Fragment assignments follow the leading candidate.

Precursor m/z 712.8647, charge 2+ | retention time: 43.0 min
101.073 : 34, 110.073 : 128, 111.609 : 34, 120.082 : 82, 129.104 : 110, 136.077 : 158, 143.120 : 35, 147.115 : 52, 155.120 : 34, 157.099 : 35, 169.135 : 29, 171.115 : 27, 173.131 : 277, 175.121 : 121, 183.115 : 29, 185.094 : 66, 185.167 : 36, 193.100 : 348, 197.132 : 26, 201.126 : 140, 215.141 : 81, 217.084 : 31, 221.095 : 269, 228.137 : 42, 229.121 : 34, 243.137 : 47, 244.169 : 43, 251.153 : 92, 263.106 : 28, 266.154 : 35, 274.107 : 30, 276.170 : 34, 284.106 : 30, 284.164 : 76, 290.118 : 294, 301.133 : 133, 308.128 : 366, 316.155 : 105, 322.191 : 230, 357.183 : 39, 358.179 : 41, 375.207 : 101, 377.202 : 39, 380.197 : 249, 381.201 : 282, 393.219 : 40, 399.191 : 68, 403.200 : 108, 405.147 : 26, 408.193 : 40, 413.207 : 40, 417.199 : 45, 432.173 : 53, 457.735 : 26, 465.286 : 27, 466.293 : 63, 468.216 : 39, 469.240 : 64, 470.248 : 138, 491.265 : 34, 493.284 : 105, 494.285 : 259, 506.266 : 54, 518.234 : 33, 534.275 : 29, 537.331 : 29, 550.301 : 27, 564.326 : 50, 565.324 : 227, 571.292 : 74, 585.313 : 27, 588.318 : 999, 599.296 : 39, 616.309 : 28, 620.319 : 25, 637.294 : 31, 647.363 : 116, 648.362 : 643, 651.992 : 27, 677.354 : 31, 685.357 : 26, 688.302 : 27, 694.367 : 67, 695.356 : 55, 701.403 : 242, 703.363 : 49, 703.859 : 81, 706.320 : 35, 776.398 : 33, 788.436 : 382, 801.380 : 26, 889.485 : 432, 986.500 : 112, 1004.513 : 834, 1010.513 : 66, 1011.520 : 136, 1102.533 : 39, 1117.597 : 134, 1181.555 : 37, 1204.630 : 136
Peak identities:
136.077 → imm(Y)
173.131 → int(SI-CO)
175.121 → y1
183.115 → int(SI-H2O)
193.100 → a2
201.126 → int(SI)
217.084 → int(DT)
221.095 → b2
229.121 → int(ID)
276.170 → y2
290.118 → b3-H2O
308.128 → b3
316.155 → int(SID)
403.200 → b4-H2O
491.265 → y4
518.234 → b5-H2O
550.301 → y10-H2O++
571.292 → y5-NH3
588.318 → y5
637.294 → b6
701.403 → y6
703.859 → precursor-H2O++
706.320 → b7-H2O
788.436 → y7
889.485 → y8
986.500 → y9-H2O
1004.513 → y9
1117.597 → y10
1204.630 → y11
Sequence: GYSIDTSLPNTTR
Reliability: 0.99
Mods: none
Formula: C60H97N17O23
Calculated monoisotopic mass: 1423.6943 Da
Cleavages seen: 10 of 12
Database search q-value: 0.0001
Observed mass: 1423.715 Da
Order not fixed by the main ion series: G1-Y2, N10-T11

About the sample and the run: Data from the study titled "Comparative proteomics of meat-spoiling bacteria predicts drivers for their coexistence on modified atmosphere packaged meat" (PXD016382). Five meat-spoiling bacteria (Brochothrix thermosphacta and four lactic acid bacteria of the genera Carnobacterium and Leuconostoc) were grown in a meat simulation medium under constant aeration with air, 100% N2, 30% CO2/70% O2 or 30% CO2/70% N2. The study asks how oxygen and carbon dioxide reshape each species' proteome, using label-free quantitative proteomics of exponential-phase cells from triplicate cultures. Sample details: material: bacterial cells; medium: meat simulation medium; time: exponential growth phase. The protease here was trypsin. MS/MS on Q Exactive HF-X, fragmentation by HCD.